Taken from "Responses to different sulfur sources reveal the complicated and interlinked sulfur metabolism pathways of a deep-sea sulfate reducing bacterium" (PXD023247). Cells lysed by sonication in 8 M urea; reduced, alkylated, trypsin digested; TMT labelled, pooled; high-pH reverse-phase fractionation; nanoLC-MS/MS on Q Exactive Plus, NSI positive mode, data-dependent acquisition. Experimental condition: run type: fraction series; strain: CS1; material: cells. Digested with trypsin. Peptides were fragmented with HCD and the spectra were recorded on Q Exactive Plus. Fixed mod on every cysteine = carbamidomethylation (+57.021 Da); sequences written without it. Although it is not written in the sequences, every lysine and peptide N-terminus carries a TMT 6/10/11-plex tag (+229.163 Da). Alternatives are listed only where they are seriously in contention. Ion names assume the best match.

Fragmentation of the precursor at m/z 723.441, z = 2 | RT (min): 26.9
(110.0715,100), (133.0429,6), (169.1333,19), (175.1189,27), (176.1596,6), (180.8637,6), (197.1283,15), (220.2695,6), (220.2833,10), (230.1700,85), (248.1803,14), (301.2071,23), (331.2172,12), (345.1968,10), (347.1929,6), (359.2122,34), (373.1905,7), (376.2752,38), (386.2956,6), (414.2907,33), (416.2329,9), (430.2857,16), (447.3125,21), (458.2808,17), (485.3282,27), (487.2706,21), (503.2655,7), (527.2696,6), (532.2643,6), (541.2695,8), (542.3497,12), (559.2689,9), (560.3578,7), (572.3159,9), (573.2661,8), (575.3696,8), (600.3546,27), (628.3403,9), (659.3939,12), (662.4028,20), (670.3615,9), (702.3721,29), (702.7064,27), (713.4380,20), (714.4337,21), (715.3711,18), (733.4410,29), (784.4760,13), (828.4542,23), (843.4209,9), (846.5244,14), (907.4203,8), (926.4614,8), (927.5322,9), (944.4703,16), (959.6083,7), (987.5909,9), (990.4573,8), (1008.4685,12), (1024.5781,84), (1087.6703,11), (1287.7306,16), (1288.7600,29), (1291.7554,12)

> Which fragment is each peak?
y1 +K (376.28); y2 +A (447.31); y3 +Q (575.37); y4 +S (662.40); y5 +A (733.44); y6 +I (846.52); y7 +L (959.61); y9 +GA (1087.67); b1 +E (359.21); b2 +G (416.23); b3 +A (487.27); b4 +L (600.35); b5 +I (713.44); b6 +A (784.48); y2-17 (430.29); a1 (331.22); p-18(2+) (714.43); whole tag (230.17)

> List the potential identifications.
EGALIASQAK
Assignment confidence: 99%

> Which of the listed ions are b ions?
b1, b2, b3, b4, b5 and b6.

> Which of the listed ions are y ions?
y1, y2, y3, y4, y5, y6, y7 and y9.

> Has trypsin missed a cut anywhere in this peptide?
No missed cleavages.

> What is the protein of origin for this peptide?
Branched-chain amino acid ABC transporter substrate-binding protein (E8L03_05720, A0ABX6NFS6), residues 235 to 244; the same sequence is also encoded elsewhere (other genes: 1).